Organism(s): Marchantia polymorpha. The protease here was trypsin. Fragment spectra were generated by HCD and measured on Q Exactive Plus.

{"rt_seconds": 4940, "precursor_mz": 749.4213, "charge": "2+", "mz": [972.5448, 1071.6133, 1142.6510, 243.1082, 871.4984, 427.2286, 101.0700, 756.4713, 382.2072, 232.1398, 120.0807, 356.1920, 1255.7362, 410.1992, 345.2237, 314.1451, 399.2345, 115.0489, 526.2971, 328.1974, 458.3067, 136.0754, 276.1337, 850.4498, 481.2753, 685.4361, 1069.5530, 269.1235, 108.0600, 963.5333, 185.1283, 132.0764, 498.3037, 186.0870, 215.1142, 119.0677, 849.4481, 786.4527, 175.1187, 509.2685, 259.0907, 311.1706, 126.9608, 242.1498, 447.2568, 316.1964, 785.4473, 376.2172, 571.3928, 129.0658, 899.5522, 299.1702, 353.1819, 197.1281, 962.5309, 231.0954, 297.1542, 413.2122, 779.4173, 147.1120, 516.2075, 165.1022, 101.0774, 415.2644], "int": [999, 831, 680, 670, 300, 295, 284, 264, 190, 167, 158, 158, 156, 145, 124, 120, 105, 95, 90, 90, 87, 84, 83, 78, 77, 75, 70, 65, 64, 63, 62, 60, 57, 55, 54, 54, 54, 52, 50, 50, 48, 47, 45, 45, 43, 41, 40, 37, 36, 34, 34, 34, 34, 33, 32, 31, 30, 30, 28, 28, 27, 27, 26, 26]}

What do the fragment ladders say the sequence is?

The precursor ion at m/z 749.4213 carries charge 2+, so its neutral mass is 1496.828 Da.

y series, C-terminal end first, starting from the mass of water plus a proton (19.018):
y1 175.1187: +156.1009 = R
y2 232.1398: +57.0211 = G
y3 345.2237: +113.0839 = L/I
y4 458.3067: +113.0830 = L/I
y5 571.3928: +113.0861 = L/I
y6 685.4361: +114.0433 = N
y7 756.4713: +71.0352 = A
y8 871.4984: +115.0271 = D
y9 972.5448: +101.0464 = T
y10 1071.6133: +99.0685 = V
y11 1142.6510: +71.0377 = A
y12 1255.7362: +113.0852 = L/I
Difference between MH+ and the last y ion: 242.10 = a gap, perhaps N + Q

b ions: N-terminus first, starting mass one proton (1.007):
b? 115.0489: +114.0416 = possibly N, or G + G
b? 243.1082: +128.0593 = Q
b? 356.1920: +113.0838 = L/I
b? 427.2286: +71.0366 = A
b? 526.2971: +99.0685 = V

Result: [114.0416]QLAVTDANLLLGR, incomplete where a mass is shown. Leu and Ile weigh the same, so both are written L.

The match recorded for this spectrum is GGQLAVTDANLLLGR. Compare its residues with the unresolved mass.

114.0416: GG, 114.043 by calculation
The whole peptide comes to 1496.831 Da, against 1496.828 measured.

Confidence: confident, 99%
Assignments: 175.1187 = y1+, 232.1398 = y2+, 345.2237 = y3+, 458.3067 = y4+, 571.3928 = y5+, 685.4361 = y6+, 756.4713 = y7+, 871.4984 = y8+, 972.5448 = y9+, 1071.6133 = y10+, 1142.6510 = y11+, 1255.7362 = y12+, 115.0489 = b2+, 243.1082 = b3+, 356.1920 = b4+, 427.2286 = b5+, 526.2971 = b6+, 328.1974 = y3-NH3+, 410.1992 = b5-NH3+, 509.2685 = b6-NH3+, 215.1142 = a3+, 399.2345 = a5+, 498.3037 = a6+, 185.1283 = internal LA, 186.0870 = internal GQ, 242.1498 = internal QL, 299.1702 = internal GQL, 101.0700 = immonium Q
Probably co-isolated: EEFQLAM[Oxidation]ALAGATK, 2+, precursor 748.38. Ions: 147.1120 = y1+, 259.0907 = b2+, 376.2172 = y4+, 447.2568 = y5+, 849.4481 = y9+, 962.5309 = y10+